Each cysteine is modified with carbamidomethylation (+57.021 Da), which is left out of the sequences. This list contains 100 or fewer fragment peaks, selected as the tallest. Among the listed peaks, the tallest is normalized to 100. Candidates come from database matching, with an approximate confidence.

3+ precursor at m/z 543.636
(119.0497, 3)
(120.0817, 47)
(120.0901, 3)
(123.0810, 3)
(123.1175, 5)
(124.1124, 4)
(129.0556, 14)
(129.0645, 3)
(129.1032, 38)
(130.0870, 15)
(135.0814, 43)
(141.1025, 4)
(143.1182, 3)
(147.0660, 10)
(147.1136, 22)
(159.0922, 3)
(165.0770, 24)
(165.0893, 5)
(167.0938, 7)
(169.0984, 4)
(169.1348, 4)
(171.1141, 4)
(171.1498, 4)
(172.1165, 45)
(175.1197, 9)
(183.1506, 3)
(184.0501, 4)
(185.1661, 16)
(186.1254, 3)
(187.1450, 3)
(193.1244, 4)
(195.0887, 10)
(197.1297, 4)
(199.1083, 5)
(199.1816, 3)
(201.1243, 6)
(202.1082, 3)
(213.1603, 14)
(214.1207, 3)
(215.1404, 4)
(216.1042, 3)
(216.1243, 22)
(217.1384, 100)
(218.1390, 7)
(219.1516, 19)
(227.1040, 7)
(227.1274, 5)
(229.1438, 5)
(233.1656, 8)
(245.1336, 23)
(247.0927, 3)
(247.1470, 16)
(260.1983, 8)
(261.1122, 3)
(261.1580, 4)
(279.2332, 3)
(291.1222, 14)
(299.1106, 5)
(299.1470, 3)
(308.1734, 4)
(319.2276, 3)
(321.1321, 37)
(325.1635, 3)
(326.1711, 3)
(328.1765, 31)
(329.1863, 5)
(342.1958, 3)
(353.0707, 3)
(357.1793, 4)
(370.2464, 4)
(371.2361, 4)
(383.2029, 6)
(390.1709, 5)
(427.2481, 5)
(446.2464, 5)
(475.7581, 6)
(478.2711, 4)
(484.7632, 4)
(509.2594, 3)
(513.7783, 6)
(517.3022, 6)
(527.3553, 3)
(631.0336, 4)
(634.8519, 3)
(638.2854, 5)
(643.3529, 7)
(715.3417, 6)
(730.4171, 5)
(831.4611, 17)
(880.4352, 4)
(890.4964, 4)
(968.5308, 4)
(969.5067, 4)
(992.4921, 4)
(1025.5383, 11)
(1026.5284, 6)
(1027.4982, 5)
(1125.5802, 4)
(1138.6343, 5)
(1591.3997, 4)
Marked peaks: 147.1136 (y1), 260.1983 (y2), 517.3022 (y4), 730.4171 (y6), 831.4611 (y7), 968.5308 (y8), 484.7632 (y8++), 1025.5383 (y9), 1138.6343 (y10), 643.3529 (y11++), 245.1336 (b2), 129.1032 (y1-H2O), 130.0870 (y1-NH3), 370.2464 (y3-H2O), 371.2361 (y3-NH3), 475.7581 (y8-H2O++), 217.1384 (a2), 308.1734 (int. LGH), 357.1793 (int. VEQ), 120.0817 (imm F)
Proposed peptide: MLVFLGHTNVEQIK (0.99)
Bond coverage: 10 of 13
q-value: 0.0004
Protein's organism: Mus musculus
Observed mass: 1627.886 Da
Order not fixed by the main ion series: M1-L2, N9-V10, E11-Q12

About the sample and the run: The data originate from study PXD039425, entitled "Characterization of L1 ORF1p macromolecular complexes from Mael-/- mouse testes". Origin (species): Mus musculus. Enzyme used for proteolysis: trypsin. The measurements used Q Exactive as the mass spectrometer and HCD for fragmentation.